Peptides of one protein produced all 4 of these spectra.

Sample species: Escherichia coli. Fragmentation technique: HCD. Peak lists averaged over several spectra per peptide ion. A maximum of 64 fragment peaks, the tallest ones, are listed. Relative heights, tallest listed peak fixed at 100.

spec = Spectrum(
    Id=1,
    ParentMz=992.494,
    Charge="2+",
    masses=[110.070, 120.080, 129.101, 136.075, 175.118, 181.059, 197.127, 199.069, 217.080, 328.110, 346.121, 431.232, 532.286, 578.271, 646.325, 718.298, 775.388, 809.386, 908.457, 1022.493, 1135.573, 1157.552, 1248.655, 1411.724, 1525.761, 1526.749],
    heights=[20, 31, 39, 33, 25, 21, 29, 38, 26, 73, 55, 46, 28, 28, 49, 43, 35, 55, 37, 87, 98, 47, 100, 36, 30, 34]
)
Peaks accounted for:
- y3 +HFK, 431.232
- y4 +T, 532.286
- y5 +N, 646.325
- y6 +Y, 809.386
- y7 +V, 908.457
- y8 +N, 1022.493
- y9 +L, 1135.573
- y10 +L, 1248.655
- y11 +Y, 1411.724
- y12 +N, 1525.761
- b2 +ES, 217.080
- b3 +E, 346.121
- y1-H2O, 129.101
- b2-H2O, 199.069
- b3-H2O, 328.110
- b6-H2O, 718.298
- immonium H, 110.070
- immonium F, 120.080
- immonium Y, 136.075
- y12 13C, 1526.749
Peptide call: ESEINYLLNVYNTHFK
How sure: very high
Alternative assignments: none found

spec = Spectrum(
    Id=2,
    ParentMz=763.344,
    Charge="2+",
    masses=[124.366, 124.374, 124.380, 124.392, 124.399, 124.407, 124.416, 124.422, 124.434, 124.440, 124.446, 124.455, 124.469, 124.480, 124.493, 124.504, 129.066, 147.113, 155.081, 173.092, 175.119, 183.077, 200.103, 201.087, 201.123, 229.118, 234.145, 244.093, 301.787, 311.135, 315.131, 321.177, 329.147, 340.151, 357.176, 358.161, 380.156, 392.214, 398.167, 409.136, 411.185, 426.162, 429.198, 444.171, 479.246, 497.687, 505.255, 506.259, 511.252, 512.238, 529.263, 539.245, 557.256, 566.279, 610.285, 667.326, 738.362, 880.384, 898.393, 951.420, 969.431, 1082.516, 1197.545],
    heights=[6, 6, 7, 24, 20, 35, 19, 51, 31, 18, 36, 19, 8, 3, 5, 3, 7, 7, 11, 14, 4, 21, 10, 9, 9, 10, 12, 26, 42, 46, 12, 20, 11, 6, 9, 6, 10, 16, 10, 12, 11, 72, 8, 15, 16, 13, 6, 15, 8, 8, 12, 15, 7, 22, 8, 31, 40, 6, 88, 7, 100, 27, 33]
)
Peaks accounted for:
- y1 +K, 147.113
- y2 +S, 234.145
- y3 +S, 321.177
- y4 +A, 392.214
- y5 +S, 479.246
- y6 +S, 566.279
- y7 +T, 667.326
- y8 +A, 738.362
- y9 +C[Carbamidomethyl], 898.393
- y10 +A, 969.431
- y11 +L, 1082.516
- y12 +D, 1197.545
- b2 +EA, 201.087
- b3 +Q, 329.147
- b4 +D, 444.171
- b5 +L, 557.256
- y9-H2O, 880.384
- y10-H2O, 951.420
- b2-H2O, 183.077
- b3-H2O, 311.135
- b4-H2O, 426.162
- b5-H2O, 539.245
- b6-H2O, 610.285
- a2, 173.092
- a5, 529.263
- int. AQ, 200.103
- int. DL-CO, 201.123
- int. DL, 229.118
- int. QD, 244.093
- int. AQD, 315.131
- int. QDL, 357.176
Peptide call: EAQDLAC[Carbamidomethyl]ATSSASSK
How sure: very high
Alternative assignments: none found

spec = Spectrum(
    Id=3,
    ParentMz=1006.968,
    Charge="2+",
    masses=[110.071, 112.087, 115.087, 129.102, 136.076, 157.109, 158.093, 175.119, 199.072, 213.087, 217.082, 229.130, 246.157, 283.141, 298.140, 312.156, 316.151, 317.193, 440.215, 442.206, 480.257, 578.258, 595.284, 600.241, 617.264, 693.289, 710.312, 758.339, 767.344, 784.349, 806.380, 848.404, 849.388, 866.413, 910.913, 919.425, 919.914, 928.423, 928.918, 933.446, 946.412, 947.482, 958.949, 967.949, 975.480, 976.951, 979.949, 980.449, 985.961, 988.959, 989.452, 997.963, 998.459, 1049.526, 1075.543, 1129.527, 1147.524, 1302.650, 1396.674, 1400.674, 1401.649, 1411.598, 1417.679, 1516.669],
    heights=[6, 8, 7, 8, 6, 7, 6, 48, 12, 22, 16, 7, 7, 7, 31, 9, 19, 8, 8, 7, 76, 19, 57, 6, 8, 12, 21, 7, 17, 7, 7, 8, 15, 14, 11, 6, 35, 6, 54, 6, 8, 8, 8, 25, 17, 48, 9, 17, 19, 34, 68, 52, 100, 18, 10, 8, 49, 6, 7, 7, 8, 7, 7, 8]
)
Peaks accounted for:
- y1 +R, 175.119
- y2 +A, 246.157
- y3 +A, 317.193
- y4 +Y, 480.257
- y5 +D, 595.284
- y6 +D, 710.312
- y7 +R, 866.413
- b2 +ES, 217.082
- b3 +V, 316.151
- b12, 1147.524
- b15^2 +RDD, 767.344
- b18^2 +YAA, 919.914
- y1-H2O, 157.109
- y1-NH3, 158.093
- y2-NH3, 229.130
- y5-NH3, 578.258
- y6-NH3, 693.289
- y7-H2O, 848.404
- y15-NH3^2, 784.349
- y18-H2O^2, 933.446
- b2-H2O, 199.072
- b3-H2O, 298.140
- b15-H2O^2, 758.339
- b18-H2O^2, 910.913
- p-H2O^2, 997.963
- p-NH3^2, 998.459
- int. PGGA, 283.141
- immonium R-NH3, 112.087
- immonium Y, 136.076
Peptide call: ESVLPGGAIEGDRDDYAAR plus a sodium ion in place of a proton (+21.982 Da), site not determined
How sure: very high
Alternative assignments: none found

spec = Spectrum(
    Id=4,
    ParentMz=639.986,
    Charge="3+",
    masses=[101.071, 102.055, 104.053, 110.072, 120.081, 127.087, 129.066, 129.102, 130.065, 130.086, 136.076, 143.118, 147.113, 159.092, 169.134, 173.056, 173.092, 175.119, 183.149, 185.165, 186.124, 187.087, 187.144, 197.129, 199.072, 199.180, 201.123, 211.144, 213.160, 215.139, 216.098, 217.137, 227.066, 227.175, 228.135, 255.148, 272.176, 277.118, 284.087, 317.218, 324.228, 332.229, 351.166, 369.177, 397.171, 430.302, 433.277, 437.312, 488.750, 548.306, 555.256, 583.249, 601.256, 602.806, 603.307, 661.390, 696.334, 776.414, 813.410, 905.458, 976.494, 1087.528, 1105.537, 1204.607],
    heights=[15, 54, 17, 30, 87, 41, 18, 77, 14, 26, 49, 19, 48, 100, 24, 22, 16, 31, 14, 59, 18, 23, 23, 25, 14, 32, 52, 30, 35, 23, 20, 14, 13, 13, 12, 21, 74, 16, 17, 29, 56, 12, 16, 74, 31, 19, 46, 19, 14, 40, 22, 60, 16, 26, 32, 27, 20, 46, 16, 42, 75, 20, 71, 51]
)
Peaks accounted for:
- y1 +K, 147.113
- y3 +GK, 332.229
- y4 +T, 433.277
- y5 +D, 548.306
- y6 +I, 661.390
- y7 +D, 776.414
- y8 +E, 905.458
- y9 +A, 976.494
- y9^2, 488.750
- y10 +E, 1105.537
- y11 +V, 1204.607
- y11^2, 602.806
- b5, 601.256
- b7 +IV, 813.410
- y1-H2O, 129.102
- y1-NH3, 130.086
- y10-H2O, 1087.528
- b2-H2O, 227.066
- b3-H2O, 284.087
- b4-H2O, 397.171
- b5-H2O, 583.249
- b6-H2O, 696.334
- a1, 102.055
- int. N[Deamidated]G, 173.056
- int. IV-CO, 185.165
- int. GK, 186.124
- int. IV, 213.160
- immonium W, 159.092
- y11^2 13C, 603.307
Peptide call: EN[Deamidated]GLWIVEAEDIDTGKK
How sure: very high
Alternative assignments: none found

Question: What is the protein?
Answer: Aerobic glycerol-3-phosphate dehydrogenase (glpD, P13035).

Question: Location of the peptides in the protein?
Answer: EAQDLACATSSASSK (33-47), ENGLWIVEAEDIDTGKK (178-194), ESEINYLLNVYNTHFK (286-301), ESVLPGGAIEGDRDDYAAR (383-401).

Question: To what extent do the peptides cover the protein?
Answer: Together they cover 67 out of 501 residues (13%).